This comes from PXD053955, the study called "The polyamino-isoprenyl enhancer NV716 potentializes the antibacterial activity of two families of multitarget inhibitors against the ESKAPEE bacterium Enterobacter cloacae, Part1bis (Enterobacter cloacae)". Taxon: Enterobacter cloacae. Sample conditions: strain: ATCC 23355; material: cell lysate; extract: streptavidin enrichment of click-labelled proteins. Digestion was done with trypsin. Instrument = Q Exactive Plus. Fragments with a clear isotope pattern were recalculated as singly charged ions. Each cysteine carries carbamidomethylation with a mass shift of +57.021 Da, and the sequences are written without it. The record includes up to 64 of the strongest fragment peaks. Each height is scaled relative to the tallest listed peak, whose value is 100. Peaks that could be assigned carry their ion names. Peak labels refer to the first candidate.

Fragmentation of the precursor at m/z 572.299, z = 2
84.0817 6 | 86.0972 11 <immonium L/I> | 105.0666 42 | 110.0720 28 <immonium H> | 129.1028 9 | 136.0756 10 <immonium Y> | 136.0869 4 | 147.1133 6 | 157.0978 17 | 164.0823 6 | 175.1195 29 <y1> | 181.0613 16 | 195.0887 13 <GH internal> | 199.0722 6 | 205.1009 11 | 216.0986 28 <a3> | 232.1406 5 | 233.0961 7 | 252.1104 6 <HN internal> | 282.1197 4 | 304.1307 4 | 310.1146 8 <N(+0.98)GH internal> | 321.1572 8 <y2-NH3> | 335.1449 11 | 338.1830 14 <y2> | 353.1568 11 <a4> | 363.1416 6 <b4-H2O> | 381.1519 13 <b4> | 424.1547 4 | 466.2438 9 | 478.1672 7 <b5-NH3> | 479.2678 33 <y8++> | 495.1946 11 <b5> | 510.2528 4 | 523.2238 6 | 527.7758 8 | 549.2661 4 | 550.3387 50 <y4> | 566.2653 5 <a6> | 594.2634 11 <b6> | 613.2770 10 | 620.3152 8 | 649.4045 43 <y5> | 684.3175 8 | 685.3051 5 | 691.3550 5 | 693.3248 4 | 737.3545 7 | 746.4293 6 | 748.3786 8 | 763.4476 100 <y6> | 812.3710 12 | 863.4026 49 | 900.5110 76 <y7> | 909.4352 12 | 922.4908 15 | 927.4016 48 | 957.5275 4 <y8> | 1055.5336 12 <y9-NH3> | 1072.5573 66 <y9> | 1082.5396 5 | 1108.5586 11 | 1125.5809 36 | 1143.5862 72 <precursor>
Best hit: AN(+0.98)GHNVVIYR
How sure: near certain, 99%
Intensity explained: 61%
Cleavages seen: 8 of 9
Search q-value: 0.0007
Taxon: Enterobacter cloacae
Observed mass: 1142.583 Da
Residues whose order the peaks leave open: V7-I8